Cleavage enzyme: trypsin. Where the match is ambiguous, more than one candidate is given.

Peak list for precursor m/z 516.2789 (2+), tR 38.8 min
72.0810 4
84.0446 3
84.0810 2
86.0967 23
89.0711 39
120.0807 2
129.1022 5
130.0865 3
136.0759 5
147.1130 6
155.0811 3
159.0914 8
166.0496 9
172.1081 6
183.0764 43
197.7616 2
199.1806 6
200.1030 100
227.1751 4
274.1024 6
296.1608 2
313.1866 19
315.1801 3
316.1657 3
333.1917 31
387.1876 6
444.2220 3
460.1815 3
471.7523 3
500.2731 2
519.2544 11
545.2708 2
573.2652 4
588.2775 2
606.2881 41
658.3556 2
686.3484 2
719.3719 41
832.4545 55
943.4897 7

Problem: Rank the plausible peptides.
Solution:
1) AQLLSGEWK, high

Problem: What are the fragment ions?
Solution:
m/z 84.0446: immonium E-H2O
m/z 84.0810: immonium K-NH3
m/z 86.0967: immonium L/I
m/z 129.1022: y1-H2O
m/z 130.0865: y1-NH3
m/z 147.1130: y1
m/z 159.0914: immonium W
m/z 172.1081: a2
m/z 183.0764: b2-NH3
m/z 199.1806: LL-CO internal
m/z 200.1030: b2
m/z 227.1751: LL internal
m/z 274.1024: SGE internal
m/z 296.1608: b3-NH3
m/z 313.1866: b3
m/z 315.1801: y2-H2O
m/z 316.1657: y2-NH3
m/z 333.1917: y2
m/z 387.1876: LSGE internal
m/z 444.2220: y3-H2O
m/z 460.1815: SGEW internal
m/z 471.7523: y8-H2O++
m/z 519.2544: y4
m/z 588.2775: y5-H2O
m/z 606.2881: y5
m/z 719.3719: y6
m/z 832.4545: y7
m/z 943.4897: y8-NH3

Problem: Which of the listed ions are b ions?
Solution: b2 and b3.

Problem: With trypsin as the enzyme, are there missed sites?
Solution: No.